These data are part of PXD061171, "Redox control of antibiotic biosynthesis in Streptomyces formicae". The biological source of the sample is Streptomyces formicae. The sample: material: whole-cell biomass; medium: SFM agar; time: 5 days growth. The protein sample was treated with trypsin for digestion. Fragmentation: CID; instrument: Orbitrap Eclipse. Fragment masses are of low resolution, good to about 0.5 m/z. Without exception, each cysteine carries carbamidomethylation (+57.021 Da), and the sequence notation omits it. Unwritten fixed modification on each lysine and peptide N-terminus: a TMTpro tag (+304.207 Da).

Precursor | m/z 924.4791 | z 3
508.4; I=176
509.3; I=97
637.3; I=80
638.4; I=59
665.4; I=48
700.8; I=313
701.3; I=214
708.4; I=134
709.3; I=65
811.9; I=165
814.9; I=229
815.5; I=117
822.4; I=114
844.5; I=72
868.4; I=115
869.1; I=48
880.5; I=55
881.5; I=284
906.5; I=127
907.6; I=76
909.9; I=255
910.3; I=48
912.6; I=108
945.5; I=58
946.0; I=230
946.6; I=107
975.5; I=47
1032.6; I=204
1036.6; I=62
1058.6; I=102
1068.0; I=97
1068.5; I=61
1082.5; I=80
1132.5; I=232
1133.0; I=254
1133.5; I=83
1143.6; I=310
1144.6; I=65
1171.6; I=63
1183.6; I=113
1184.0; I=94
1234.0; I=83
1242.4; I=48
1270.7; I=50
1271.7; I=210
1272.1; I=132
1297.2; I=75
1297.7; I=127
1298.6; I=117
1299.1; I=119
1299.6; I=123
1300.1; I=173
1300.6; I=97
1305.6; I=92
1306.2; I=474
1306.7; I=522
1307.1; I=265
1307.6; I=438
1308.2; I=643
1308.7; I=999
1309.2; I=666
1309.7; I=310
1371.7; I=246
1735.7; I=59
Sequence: no peptide assigned
Precursor neutral mass: 2770.415 Da